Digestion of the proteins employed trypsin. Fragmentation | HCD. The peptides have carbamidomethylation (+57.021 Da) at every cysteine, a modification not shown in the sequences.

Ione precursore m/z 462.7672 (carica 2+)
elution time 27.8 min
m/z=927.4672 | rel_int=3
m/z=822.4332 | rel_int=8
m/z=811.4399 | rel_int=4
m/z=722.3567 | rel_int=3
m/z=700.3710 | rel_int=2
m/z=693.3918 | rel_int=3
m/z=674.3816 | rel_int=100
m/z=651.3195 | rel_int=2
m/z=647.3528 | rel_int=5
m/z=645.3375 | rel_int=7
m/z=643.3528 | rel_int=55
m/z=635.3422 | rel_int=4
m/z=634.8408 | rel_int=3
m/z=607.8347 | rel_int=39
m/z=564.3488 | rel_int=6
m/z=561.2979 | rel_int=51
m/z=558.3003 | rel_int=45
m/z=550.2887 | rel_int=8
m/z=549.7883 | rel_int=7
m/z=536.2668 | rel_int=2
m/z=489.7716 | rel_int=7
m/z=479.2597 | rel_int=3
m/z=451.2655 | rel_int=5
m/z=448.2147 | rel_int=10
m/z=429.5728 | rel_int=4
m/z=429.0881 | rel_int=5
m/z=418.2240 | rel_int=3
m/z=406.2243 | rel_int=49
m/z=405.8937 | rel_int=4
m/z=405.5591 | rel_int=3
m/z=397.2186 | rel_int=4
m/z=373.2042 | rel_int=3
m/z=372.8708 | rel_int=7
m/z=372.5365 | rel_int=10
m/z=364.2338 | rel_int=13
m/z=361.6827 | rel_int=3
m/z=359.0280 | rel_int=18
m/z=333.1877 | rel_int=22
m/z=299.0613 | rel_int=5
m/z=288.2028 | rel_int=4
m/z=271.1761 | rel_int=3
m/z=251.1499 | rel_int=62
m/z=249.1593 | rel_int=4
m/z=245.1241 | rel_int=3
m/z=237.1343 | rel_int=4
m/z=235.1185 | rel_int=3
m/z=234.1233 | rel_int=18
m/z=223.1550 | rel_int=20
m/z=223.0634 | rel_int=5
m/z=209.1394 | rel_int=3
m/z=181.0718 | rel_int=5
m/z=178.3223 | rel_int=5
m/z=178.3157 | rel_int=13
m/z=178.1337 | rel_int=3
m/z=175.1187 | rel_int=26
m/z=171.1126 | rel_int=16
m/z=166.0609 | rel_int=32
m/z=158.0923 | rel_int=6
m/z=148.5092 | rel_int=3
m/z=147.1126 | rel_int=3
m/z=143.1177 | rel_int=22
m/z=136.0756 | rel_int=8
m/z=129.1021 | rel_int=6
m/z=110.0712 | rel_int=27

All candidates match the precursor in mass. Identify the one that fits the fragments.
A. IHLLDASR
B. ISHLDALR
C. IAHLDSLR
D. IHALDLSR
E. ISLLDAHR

Best fit: A
Counting the matched b and y ions gives 9 for A, 5 for B, 5 for C, 6 for D and 3 for E.

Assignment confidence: 99%
Annotation:
110.0712	H immonium
158.0923	y_1-17
175.1187	y_1
223.1550	a_2
245.1241	y_2-17
251.1499	b_2
333.1877	y_3
364.2338	b_3
397.2186	y_7-18^2+
406.2243	y_7^2+
448.2147	y_4
479.2597	internal HLLD
561.2979	y_5
674.3816	y_6
811.4399	y_7